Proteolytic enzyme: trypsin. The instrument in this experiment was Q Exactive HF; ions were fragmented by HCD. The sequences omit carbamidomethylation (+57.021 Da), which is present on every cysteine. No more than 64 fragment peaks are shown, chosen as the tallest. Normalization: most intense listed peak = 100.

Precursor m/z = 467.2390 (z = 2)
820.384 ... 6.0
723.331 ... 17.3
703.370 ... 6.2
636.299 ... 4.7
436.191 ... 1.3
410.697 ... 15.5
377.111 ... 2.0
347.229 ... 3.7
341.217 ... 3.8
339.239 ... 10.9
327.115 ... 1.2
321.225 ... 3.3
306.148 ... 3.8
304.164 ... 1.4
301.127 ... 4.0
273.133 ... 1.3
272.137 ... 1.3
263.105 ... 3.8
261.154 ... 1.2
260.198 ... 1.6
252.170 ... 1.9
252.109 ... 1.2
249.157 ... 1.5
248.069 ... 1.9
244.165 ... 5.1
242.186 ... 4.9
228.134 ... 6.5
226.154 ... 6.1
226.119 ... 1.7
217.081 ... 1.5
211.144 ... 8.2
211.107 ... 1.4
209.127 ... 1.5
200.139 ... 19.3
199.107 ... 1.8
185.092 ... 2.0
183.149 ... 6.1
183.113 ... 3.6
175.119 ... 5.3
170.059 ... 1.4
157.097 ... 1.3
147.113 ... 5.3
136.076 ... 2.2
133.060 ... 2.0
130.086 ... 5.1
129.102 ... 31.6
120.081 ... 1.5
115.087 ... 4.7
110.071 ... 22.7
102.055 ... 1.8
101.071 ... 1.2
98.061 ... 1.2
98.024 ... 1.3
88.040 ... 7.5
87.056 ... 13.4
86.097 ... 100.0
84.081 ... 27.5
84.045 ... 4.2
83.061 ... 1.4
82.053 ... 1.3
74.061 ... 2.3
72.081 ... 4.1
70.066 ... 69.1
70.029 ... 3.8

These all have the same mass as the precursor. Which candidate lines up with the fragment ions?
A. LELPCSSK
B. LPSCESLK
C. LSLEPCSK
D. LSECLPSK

B, which is LPSCESLK.

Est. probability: 0.99
Peak identities: 70.066 (immonium P), 84.045 (immonium E-H2O), 84.081 (immonium K-NH3), 86.097 (immonium L/I), 102.055 (immonium E), 129.102 (y1-H2O), 130.086 (y1-NH3), 147.113 (y1), 157.097 (int. PS-CO), 183.149 (a2), 185.092 (int. PS), 211.144 (b2), 217.081 (int. ES), 242.186 (y2-H2O), 248.069 (int. SC), 260.198 (y2), 347.229 (y3), 377.111 (int. SCE), 410.697 (y7^2+), 636.299 (y5), 723.331 (y6), 820.384 (y7)